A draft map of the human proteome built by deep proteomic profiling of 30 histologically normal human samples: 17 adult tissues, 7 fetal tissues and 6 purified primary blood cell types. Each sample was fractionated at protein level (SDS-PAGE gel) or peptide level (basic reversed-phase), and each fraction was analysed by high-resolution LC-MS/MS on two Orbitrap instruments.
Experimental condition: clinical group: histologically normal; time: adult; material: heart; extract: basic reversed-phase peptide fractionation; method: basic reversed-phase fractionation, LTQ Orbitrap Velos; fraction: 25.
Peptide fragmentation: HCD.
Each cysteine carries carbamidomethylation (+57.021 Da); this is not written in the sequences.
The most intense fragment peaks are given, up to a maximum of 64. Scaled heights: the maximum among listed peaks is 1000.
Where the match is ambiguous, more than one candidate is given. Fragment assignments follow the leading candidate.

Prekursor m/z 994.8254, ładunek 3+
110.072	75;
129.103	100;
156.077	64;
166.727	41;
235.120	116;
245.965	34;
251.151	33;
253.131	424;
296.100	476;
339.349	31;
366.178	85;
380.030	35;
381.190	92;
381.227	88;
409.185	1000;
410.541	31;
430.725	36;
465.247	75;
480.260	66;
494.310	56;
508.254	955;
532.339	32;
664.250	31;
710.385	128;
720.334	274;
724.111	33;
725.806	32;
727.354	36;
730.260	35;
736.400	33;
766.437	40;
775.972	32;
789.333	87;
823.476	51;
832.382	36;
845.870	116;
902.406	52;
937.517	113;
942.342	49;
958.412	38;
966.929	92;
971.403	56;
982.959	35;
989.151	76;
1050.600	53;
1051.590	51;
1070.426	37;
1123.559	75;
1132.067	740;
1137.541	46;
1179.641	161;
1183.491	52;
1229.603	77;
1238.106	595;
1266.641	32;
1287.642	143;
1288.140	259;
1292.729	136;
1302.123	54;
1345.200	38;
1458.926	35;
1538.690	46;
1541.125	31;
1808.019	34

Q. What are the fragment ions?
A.
imm. H 110.072
y1 156.077
y2-18 235.120
internal HL 251.151
y2 253.131
b2 296.100
a3 381.190
y3 381.227
b3 409.185
a4 480.260
y4 494.310
b4 508.254
internal PDPGCH 664.250
y6 710.385
b6 720.334
internal PGCHYD 730.260
b13^2 789.333
y7 823.476
b14^2 845.870
b15^2 902.406
y8 937.517
b16^2 966.929
prec-17^3 989.151
y9 1050.600
y19-17^2 1123.559
y19^2 1132.067
y10 1179.641
y21-17^2 1229.603
y21^2 1238.106
y22^2 1287.642
y22^2 13C 1288.140
y11 1292.729

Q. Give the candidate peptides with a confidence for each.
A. [+43.0058]-DHLVPDPGCHYDQLIEINLSELKPH (99%)

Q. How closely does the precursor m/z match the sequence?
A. Taking 994.8187 as the calculated m/z, the error equals +6.8 ppm.

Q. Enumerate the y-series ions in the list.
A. y1, y2, y3, y4, y6, y7, y8, y9, y10, y11, y19, y21 and y22.

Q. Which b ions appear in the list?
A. b2, b3, b4, b6, b13, b14, b15 and b16.